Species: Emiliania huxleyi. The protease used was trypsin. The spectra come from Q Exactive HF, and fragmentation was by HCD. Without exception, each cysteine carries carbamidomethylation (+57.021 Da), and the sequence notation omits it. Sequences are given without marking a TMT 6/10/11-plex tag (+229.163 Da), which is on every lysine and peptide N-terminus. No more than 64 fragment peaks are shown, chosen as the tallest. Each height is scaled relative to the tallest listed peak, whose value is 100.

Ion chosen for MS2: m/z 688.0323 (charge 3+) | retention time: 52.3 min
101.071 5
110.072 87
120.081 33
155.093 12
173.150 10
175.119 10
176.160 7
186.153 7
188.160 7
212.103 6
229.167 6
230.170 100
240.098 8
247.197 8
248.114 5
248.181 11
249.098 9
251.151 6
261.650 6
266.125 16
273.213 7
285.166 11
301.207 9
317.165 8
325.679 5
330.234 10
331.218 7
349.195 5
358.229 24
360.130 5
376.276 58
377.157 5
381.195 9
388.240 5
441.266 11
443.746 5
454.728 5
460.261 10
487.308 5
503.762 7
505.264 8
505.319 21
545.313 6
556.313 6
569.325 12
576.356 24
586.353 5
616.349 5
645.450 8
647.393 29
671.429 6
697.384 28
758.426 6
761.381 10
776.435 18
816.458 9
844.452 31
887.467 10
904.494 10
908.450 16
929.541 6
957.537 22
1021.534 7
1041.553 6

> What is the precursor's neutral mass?
2061.075 Da [(m/z − 1.00728) × 3].

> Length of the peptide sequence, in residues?
It has 13 residues.

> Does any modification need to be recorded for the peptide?
Yes, this peptide has oxidation on M2.

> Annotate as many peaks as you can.
230.170 cleaved tag; 110.072 H immonium; 376.276 y1; 120.081 F immonium; 844.452 b5-CH4SO; 647.393 y4; 697.384 b4-CH4SO; 358.229 b1; 576.356 y3; 957.537 b6-CH4SO; 505.319 y2; 776.435 y5; 266.125 internal-HQ; 908.450 b5; 569.325 b3-CH4SO; 441.266 b2-CH4SO; 904.494 y6; 761.381 b4; 330.234 a1; 887.467 y6-NH3; 505.264 b2; 1021.534 b6; 251.151 internal-IH; 1041.553 y7; 758.426 y5-H2O; 101.071 Q immonium; 443.746 y6-H2O++; 487.308 y2-H2O

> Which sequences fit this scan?
QM[+15.9949]QQFIHQEAAEK
Estimated confidence: 0.99
Lower-ranked matches: none close

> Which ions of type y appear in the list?
y1, y2, y3, y4, y5, y6 and y7.

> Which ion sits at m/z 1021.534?
m/z: 1021.534 | Ion: b6 | Description: the first 6 residues (QMQQFI), charge 1+

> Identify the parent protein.
V-type proton ATPase subunit E (EHUX00137_LOCUS45757, A0A7S3TX83), residues 32 to 44 (not unique: other genes encoding it, 1).